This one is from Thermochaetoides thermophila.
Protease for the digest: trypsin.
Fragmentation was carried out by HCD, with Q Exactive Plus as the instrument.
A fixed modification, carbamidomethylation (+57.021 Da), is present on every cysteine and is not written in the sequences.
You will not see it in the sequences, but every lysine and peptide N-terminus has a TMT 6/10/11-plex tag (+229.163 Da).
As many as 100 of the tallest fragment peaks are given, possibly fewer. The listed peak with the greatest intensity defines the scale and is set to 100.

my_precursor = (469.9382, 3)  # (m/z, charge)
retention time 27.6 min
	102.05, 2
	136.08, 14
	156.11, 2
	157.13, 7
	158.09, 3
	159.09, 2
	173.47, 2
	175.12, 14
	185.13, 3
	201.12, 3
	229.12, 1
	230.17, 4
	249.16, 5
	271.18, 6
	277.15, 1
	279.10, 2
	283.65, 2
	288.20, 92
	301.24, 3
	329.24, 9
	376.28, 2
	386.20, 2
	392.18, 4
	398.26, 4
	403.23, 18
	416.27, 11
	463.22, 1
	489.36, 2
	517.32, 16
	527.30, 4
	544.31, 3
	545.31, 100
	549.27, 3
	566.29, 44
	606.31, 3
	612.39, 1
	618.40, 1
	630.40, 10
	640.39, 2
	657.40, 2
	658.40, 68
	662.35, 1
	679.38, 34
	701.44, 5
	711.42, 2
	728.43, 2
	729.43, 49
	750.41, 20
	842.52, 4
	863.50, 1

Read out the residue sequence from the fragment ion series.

Neutral precursor mass: 1406.793 Da, from m/z 469.9382 at charge 3+.

For the y series, read from the C-terminus and start from water plus a proton (19.018):
y1 175.12: +156.10 = R
y2 288.20: +113.08 = L/I
y3 403.23: +115.03 = D
y4 566.29: +163.06 = Y
y5 679.38: +113.09 = L/I
y6 750.41: +71.03 = A
y7 863.50: +113.09 = L/I
Mass difference, last y ion to MH+: 544.30 = possibly E + W, after taking off the terminal +229.16 (order not shown)

From the N-terminus, the b series, with one proton (1.007) as its origin:
b1 329.24: +328.23 = V with the terminal +229.16
b2 416.27: +87.03 = S
b3 545.31: +129.04 = E
b4 658.40: +113.09 = L/I
b5 729.43: +71.03 = A
b6 842.52: +113.09 = L/I

Spectrum assigned to VSELALYDIR (calc. 1406.797 Da). Telling L from I takes more than these masses.

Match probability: 0.99
Assigned peaks:
545.31	b3
288.20	y2
658.40	b4
729.43	b5
566.29	y4
679.38	y5
750.41	y6
403.23	y3
517.32	a3
136.08	Imm-Y
175.12	y1
416.27	b2
630.40	a4
329.24	b1
157.13	int(LA-CO)
271.18	y2-NH3
701.44	a5
249.16	int(LY-CO)
527.30	b3-H2O
842.52	b6
398.26	b2-H2O
230.17	cleaved tag
392.18	int(LYD)
301.24	a1
201.12	int(DI-CO)
185.13	int(LA)
158.09	y1-NH3
549.27	y4-NH3
279.10	int(YD)
386.20	y3-NH3
283.65	y4²⁺
640.39	b4-H2O
711.42	b5-H2O
102.05	Imm-E
229.12	int(DI)
277.15	int(LY)
662.35	y5-NH3
863.50	y7
463.22	int(ALYD)